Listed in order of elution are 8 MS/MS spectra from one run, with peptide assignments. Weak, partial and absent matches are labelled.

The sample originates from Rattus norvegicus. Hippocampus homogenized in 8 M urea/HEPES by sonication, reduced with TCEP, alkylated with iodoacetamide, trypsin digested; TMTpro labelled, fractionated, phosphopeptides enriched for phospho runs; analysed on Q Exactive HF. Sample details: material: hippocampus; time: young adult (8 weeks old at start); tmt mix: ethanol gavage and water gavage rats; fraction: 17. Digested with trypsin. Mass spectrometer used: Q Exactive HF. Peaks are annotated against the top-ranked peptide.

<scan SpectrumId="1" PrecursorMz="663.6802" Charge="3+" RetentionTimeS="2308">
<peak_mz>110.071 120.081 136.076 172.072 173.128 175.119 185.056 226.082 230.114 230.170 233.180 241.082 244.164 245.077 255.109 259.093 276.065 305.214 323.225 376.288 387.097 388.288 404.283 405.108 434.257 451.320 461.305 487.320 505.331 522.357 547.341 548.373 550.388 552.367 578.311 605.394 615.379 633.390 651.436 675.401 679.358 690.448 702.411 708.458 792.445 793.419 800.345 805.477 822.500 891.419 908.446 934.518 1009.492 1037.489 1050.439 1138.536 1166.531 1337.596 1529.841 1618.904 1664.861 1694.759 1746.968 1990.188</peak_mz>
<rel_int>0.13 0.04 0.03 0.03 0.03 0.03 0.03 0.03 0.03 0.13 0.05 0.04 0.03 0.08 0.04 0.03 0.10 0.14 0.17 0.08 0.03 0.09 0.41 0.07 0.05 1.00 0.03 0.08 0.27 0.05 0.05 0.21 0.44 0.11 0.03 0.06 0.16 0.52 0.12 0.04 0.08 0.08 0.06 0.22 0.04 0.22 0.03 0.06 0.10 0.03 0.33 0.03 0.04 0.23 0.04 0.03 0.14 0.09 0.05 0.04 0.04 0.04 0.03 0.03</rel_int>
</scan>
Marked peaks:
172.07 int(NG)
230.11 int(TQ)
241.08 int(EE-H2O)
245.08 int(DE)
259.09 int(EE)
276.07 int(C[+57.0215]D)
305.21 tag ion
376.29 a1
387.10 int(C[+57.0215]DE-H2O)
404.28 b1
405.11 int(C[+57.0215]DE)
451.32 y1
487.32 b2-H2O
505.33 b2
550.39 y2
605.39 a3
615.38 b3-H2O
633.39 b3
651.44 y3
690.45 y4-H2O
708.46 y4
793.42 b4
805.48 y5-NH3
822.50 y5
891.42 b5-NH3
908.45 b5
934.52 y6-NH3
1009.49 a6
1037.49 b6
1138.54 a7
1166.53 b7
1337.60 b9
Rank 1: [+304.2071]-VTQC[+57.0215]DEENGTVK[+304.2071] as its M+1 isotope (confidence 0.99)

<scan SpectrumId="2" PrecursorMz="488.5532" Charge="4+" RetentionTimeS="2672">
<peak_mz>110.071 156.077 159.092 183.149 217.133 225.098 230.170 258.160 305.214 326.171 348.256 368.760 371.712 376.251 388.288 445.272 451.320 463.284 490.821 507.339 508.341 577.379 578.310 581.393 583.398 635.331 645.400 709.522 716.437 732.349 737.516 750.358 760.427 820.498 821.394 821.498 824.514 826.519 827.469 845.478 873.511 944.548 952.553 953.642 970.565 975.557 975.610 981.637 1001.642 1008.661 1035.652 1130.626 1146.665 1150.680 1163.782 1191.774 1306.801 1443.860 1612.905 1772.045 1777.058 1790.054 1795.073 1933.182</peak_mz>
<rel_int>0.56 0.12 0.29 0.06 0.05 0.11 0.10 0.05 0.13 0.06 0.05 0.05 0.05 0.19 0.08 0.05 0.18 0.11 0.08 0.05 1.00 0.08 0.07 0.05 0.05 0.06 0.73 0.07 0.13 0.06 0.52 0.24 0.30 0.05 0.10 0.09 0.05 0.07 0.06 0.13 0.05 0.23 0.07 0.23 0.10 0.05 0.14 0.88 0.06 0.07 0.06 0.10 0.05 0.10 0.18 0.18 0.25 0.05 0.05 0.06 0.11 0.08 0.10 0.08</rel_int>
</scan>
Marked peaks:
110.07 imm. H
305.21 tag ion
326.17 int(PIN[+0.9840])
451.32 y1
508.34 y2
645.40 y3
709.52 a1
737.52 b1
760.43 y4
873.51 y5
953.64 a3
970.57 y6
981.64 b3
1163.78 a5
1191.77 b5
1306.80 b6
1443.86 b7
Rank 1: [+304.2071]-K[+304.2071]PFPIN[+0.9840]HGK[+304.2071] (confidence 0.99)

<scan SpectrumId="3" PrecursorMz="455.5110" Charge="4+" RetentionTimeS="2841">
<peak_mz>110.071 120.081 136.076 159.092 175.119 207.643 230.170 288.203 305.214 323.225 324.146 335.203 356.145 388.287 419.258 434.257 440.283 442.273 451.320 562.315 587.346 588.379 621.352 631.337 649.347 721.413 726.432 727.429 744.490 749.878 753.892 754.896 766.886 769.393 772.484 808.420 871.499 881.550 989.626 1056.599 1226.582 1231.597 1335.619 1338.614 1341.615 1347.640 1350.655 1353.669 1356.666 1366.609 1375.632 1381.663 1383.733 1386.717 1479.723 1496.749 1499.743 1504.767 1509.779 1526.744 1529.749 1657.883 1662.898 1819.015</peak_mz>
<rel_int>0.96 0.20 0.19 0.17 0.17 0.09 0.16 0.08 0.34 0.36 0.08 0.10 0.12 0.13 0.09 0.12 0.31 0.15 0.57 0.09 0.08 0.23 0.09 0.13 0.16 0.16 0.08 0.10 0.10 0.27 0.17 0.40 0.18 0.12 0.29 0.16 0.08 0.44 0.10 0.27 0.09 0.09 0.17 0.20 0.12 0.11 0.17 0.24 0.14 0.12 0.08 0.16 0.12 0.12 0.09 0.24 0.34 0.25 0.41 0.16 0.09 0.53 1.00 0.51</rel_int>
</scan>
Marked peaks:
110.07 imm. H
305.21 tag ion
434.26 b1
451.32 y1
562.32 b3
588.38 y2
621.35 a4
631.34 b4-H2O
649.35 b4
1056.60 y6
Rank 1: [+304.2071]-EAGSIPEELHK[+304.2071] as its M+1 isotope (confidence 0.75); or other (confidence 0.25)

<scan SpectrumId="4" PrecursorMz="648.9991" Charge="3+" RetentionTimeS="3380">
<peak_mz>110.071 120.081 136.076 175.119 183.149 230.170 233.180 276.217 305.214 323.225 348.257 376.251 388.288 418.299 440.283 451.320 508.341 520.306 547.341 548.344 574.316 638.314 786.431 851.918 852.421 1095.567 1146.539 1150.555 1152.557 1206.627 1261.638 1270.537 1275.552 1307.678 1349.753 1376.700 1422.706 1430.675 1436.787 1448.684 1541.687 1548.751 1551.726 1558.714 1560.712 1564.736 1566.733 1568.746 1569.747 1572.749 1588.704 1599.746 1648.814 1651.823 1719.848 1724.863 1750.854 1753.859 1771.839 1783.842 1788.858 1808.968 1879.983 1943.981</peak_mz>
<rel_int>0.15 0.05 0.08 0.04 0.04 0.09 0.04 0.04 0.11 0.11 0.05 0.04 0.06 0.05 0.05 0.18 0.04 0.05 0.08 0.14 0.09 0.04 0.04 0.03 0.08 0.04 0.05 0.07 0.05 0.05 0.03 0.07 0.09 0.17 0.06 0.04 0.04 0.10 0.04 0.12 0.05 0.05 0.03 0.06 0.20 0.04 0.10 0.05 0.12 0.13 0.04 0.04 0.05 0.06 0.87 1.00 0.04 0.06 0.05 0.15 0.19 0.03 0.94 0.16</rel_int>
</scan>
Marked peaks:
136.08 imm. Y
305.21 tag ion
348.26 a1
376.25 b1
451.32 y1
574.32 b3-CH4SO
638.31 b3
786.43 y4
1095.57 b8-CH4SO
1206.63 y8
1307.68 y9
1422.71 y10
1430.68 b11-CH4SO
1551.73 y11-H2O
1569.75 y11
Rank 1: [+304.2071]-AM[+15.9949]DTLGVEYGDK[+304.2071] + a sodium ion in place of a proton (+21.982 Da) (site open) (confidence 0.30); or other (confidence 0.70)

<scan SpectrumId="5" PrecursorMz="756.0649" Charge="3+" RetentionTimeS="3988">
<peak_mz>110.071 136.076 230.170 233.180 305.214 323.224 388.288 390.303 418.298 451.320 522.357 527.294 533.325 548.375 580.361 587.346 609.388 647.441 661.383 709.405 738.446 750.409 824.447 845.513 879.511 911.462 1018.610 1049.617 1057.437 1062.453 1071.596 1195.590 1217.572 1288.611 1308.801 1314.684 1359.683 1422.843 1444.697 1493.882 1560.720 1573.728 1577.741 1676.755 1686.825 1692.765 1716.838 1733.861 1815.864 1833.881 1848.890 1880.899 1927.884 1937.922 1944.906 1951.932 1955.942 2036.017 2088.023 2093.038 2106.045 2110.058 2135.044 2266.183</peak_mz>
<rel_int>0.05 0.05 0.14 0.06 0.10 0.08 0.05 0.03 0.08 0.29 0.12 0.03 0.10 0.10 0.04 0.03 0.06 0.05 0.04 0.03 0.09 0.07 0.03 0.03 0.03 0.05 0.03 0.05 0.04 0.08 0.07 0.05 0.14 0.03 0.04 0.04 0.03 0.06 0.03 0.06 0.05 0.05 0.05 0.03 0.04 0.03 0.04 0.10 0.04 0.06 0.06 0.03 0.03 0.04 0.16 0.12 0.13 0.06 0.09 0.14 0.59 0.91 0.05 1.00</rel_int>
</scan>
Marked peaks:
136.08 imm. Y
305.21 tag ion
390.30 a1
418.30 b1
451.32 y1
533.33 b2
580.36 y2
661.38 b3
709.41 y3
824.45 b4
879.51 y5
1049.62 y7
1217.57 b8
1288.61 b9
1314.68 y10
1444.70 b11
1686.83 b13
1716.84 y13-NH3
1733.86 y13
1815.86 b14
1848.89 y14
2266.18 parent
Rank 1: [+304.2071]-IDQYQGADAVGLEEK[+304.2071] + a sodium ion in place of a proton (+21.982 Da) (site open) (confidence 0.90)

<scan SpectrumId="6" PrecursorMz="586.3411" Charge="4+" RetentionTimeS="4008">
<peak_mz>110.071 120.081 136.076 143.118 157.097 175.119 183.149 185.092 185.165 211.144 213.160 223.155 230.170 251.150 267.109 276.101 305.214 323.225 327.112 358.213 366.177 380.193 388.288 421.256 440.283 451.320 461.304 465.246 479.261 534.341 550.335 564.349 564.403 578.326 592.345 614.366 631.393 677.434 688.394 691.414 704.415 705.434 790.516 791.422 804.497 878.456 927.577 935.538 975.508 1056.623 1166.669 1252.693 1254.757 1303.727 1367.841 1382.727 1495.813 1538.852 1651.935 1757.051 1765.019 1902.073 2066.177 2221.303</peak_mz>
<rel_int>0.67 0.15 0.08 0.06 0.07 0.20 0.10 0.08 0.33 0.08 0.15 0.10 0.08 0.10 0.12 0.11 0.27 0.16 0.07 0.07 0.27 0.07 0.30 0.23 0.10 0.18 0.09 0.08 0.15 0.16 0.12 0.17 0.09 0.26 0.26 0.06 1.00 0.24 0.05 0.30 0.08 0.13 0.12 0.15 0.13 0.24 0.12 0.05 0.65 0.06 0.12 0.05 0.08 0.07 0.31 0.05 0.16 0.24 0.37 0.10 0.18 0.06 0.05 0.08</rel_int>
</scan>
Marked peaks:
110.07 imm. H
120.08 imm. F
157.10 int(PS-CO)
175.12 y1
183.15 int(PL-CO)
185.09 int(PS)
185.17 a2
211.14 int(PL)
213.16 b2
223.16 int(HI-CO)
251.15 int(HI)
267.11 int(EH)
305.21 tag ion
358.21 int(PLF)
366.18 int(VEH)
380.19 int(EHI)
421.26 y3
465.25 int(VVEH)
479.26 int(VEHI)
534.34 y4
550.34 a5
564.35 int(MK[+304.2071])
578.33 b5
614.37 y5-NH3
631.39 y5
677.43 int(IMK[+304.2071])
691.41 b6
704.42 y9^2
790.52 int(IIMK[+304.2071])
791.42 y6
804.50 b7
878.46 y7
935.54 b8
975.51 y8
1367.84 b9
1538.85 y10
1651.94 y11
1765.02 y12
1902.07 y13
Rank 1: IVVEHIIMK[+304.2071]PSC[+57.0215]PLFVR (confidence 0.99)

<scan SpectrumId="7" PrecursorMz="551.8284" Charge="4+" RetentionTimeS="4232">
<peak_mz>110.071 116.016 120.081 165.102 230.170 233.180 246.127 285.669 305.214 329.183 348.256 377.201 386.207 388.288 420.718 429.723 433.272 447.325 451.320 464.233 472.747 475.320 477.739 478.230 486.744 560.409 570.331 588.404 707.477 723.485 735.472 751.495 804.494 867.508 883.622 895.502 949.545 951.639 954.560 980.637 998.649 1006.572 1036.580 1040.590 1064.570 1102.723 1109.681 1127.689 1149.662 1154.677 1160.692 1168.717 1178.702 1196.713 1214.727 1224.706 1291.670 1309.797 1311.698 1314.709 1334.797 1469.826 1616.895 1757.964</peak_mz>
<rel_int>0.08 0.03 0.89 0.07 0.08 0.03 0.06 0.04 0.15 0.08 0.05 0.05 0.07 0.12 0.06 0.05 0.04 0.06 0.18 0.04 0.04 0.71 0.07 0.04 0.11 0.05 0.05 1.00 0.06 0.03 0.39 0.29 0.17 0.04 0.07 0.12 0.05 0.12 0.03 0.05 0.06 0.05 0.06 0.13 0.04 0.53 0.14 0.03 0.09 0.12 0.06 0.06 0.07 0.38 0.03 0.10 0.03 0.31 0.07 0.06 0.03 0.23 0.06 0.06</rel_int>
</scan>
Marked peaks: no assignments
Rank 1: unidentified

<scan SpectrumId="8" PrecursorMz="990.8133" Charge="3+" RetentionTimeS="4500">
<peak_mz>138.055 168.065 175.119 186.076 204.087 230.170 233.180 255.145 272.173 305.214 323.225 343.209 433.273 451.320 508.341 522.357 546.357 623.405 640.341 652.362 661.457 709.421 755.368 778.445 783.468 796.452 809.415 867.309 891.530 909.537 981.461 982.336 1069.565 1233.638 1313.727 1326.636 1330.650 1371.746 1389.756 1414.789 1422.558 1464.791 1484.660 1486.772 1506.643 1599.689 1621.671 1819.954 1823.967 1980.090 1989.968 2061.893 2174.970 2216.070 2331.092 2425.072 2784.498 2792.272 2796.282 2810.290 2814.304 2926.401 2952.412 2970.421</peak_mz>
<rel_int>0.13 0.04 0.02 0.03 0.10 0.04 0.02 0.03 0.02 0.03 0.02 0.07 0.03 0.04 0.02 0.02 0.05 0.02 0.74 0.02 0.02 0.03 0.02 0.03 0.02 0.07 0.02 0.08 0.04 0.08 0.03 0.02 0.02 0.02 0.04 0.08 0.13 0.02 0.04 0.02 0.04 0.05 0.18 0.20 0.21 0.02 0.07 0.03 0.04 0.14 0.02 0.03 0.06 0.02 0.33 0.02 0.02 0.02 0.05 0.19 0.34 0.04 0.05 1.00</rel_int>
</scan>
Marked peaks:
175.12 y1
255.15 y2-NH3
272.17 y2
305.21 tag ion
343.21 y3
433.27 b2
546.36 b3
640.34 y6
709.42 b4
755.37 y7
778.45 b5-H2O
796.45 b5
891.53 b6-H2O
909.54 b6
981.46 y9
1484.66 y16
1486.77 b11
1621.67 y17
1989.97 b18
2061.89 y21
2174.97 y22
2216.07 b20
2331.09 b21
2425.07 y24
2970.42 parent
Rank 1: [+304.2071]-GAIYSIPITEDGGGGSSTPEDPAEAPR, carrying a sodium ion in place of a proton (+21.982 Da) at an undetermined site (confidence 0.90)